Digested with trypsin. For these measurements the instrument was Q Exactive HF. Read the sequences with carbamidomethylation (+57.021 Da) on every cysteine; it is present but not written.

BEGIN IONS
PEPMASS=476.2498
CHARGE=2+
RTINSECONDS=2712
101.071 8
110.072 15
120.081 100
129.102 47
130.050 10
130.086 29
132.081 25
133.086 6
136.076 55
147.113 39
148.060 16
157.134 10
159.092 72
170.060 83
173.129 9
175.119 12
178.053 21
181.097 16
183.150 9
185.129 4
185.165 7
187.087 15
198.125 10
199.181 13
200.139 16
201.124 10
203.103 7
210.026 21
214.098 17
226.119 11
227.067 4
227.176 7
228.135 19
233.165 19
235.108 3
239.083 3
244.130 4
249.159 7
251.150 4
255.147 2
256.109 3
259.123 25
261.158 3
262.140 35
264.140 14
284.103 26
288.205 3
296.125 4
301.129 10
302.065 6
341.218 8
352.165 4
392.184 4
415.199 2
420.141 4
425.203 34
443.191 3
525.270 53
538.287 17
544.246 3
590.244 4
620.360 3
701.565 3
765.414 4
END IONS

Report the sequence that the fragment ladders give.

Precursor: m/z 476.2498; charge: 2+; neutral mass: 950.485 Da.

y ions: C-terminus first, starting mass water plus a proton (19.018):
y1 147.113: +128.095 = K
y2 262.140: +115.027 = D
y3 425.203: +163.063 = Y
y4 538.287: +113.084 = L/I
y6 765.414: +227.127 = a gap that could be A + R, or L/I + N, or Q + V
The whole peptide (MH+) lies 186.08 above the last y ion, matching W

From these steps alone: W[gap 227.127]LYDK. L is written for L/I.

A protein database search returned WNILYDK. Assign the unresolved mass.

- NI: calculated 227.127, observed 227.127
Calculated mass 950.486 Da; observed 950.485 Da.

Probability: 99%
Ions assigned: 159.092: imm W; 136.076: imm Y; 129.102: y1-H2O; 147.113: y1; 262.140: y2; 425.203: y3; 130.086: y1-NH3; 284.103: b2-NH3; 538.287: y4; 301.129: b2; 341.218: int NIL; 765.414: y6; 244.130: y2-H2O; 392.184: int LYD